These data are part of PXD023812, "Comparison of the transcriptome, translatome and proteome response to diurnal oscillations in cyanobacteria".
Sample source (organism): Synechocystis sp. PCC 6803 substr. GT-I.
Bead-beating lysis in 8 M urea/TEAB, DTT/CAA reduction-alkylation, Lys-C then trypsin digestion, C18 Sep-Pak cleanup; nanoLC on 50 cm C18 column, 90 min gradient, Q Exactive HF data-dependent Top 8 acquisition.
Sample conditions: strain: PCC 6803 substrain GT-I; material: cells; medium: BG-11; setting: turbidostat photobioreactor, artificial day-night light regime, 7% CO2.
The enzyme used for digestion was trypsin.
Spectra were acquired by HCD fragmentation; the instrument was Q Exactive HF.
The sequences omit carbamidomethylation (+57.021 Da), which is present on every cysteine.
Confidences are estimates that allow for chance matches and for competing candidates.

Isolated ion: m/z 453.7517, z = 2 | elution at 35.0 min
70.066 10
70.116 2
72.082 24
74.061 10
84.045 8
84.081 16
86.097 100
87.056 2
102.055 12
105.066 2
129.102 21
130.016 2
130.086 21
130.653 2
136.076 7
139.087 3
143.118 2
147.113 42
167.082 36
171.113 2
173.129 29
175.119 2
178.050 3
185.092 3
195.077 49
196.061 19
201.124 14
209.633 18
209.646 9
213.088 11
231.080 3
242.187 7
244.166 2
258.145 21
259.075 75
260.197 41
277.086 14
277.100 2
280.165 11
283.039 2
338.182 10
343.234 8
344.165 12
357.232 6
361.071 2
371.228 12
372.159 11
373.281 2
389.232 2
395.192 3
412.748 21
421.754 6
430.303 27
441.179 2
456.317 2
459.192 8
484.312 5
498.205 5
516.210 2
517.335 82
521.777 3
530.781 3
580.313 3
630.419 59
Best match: EM(+15.99)ISGILK
Match confidence: very high
Precursor mass error: -0.4 ppm
Intensity explained: 68%
Cleavages seen: 7 of 7
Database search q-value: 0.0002
Protein: CheY subfamily (slr1042, P73006)
Observed mass: 905.489 Da
Residues whose order the peaks leave open: none
Interpreted peaks: immonium E-H2O at 84.05, immonium K-NH3 at 84.08, immonium L/I at 86.10, a1 at 102.06, y1-H2O at 129.10, y1-NH3 at 130.09, GI-CO internal at 143.12, y1 at 147.11, GI internal at 171.11, IS-CO internal at 173.13, IS internal at 201.12, b2-CH4SO at 213.09, y2-H2O at 242.19, ISG internal at 258.15, b2-H2O at 259.08, y2 at 260.20, b2 at 277.09, y7-CH4SO++ at 357.23, ISGI internal at 371.23, b3-H2O at 372.16, y3 at 373.28, y7++ at 389.23, prec-CH4SO++ at 421.75, y4 at 430.30, b4-H2O at 459.19, b5-H2O at 516.21, y5 at 517.34, y6 at 630.42